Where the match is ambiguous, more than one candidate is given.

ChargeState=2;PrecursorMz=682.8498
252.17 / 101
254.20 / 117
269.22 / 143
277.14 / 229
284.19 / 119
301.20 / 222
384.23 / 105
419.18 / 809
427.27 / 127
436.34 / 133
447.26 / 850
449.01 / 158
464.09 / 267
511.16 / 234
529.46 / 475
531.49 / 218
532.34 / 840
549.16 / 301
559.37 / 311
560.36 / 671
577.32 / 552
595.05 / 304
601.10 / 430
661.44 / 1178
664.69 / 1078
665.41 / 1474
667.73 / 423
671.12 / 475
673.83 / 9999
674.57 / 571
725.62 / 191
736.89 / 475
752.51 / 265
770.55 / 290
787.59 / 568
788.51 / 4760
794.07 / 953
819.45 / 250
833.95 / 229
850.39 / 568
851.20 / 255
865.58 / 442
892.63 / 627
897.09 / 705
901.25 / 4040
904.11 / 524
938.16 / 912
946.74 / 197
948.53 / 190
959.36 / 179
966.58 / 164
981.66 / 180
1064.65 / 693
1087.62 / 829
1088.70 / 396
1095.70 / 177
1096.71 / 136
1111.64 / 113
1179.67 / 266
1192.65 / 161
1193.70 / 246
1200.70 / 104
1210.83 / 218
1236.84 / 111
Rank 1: QGDYITGTFQVK(+8) [99%]
Modifications: a heavy SILAC label on K12
Calculated mass: 1363.6863 Da
Mass error: -0.9 ppm
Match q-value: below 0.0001
Measured neutral mass: 1363.685 Da
Residues the ladder does not order: Q1-G2, T6-T8, F9-K12
Fragment matches: 673.83: prec-H2O^2, 788.51: y7, 661.44: b6-NH3, 447.26: b4-NH3, 1064.65: y9, 560.36: b5-NH3, 577.32: b5, 529.46: y4, 559.37: b5-H2O, 770.55: y7-H2O, 464.09: b4, 1179.67: y10, 819.45: b8-NH3, 1193.70: b11-NH3, 301.20: b3, 1192.65: b11-H2O, 284.19: b3-NH3

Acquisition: The sample material stems from Staphylococcus aureus subsp. aureus str. Newman. The study examines how a T-box riboswitch and RNase III/RNase J-mediated RNA decay control the methionine biosynthesis operon metICFE-mdh in Staphylococcus aureus. For proteomics, bacteria grown in chemically defined medium without methionine were given methionine and sampled over time, both for label-free protein quantification and for protein half-life determination by a SILAC-style heavy/light arginine and lysine medium switch. Experimental condition: strain: Newman; material: cells; medium: chemically defined medium without methionine; treatment: methionine addition after methionine deprivation; dose: 10 mM methionine. Digestion enzyme: trypsin. Fragment masses are of low resolution, good to about 0.5 m/z.